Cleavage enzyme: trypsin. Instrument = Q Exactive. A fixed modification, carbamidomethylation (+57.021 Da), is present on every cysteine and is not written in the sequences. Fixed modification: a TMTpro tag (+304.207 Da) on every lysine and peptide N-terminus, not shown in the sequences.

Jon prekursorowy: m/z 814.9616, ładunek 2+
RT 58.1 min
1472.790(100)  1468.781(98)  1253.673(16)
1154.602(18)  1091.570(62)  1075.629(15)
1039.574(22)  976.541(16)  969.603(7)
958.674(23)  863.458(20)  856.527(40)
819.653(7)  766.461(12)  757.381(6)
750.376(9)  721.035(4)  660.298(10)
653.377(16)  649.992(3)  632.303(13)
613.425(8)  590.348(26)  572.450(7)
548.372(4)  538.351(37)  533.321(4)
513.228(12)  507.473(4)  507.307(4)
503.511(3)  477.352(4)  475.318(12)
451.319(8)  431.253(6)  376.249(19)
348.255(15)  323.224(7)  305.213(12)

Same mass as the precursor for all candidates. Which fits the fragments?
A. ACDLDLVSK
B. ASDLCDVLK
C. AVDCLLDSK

Result: C, AVDCLLDSK. Matched fragment ions of the b and y series: 5 for A, 3 for B and 14 for C.

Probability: 0.99
Fragment annotation:
305.213 → tag ion
348.255 → a1
376.249 → b1
451.319 → y1
475.318 → b2
538.351 → y2
590.348 → b3
653.377 → y3
750.376 → b4
766.461 → y4
863.458 → b5
976.541 → b6
1039.574 → y6
1091.570 → b7
1154.602 → y7
1253.673 → y8